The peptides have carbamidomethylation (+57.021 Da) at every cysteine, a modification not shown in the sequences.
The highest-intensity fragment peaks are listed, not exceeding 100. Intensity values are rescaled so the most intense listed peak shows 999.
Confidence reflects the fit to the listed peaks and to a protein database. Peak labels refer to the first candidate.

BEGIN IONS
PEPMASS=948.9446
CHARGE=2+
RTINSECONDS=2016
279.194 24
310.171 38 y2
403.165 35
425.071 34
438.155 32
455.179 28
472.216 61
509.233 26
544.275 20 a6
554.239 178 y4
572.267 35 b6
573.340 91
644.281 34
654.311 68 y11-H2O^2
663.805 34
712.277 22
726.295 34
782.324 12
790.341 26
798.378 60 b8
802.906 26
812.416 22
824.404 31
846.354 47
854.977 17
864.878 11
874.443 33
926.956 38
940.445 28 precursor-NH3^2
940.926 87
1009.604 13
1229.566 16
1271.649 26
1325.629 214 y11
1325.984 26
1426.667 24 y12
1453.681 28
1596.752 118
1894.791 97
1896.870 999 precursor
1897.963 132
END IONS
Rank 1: AVENGTPEFDALVEDYK, probability 0.90
Elemental formula: C84H125N19O31; Theoretical neutral mass: 1895.8789 Da; Precursor error: -2.2 ppm; Share of listed intensity explained: 57%; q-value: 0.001; Protein's organism: Periconia digitata; Residues whose order the peaks leave open: A1-G5, P7-E8, F9-V13, E14-D15, Y16-K17

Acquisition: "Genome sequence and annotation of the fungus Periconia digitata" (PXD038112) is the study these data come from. The analysed material came from Periconia digitata. The sample: strain: Y3 (CNCM I-4278); material: mycelium. enzyme=trypsin. Spectra were acquired on timsTOF Pro.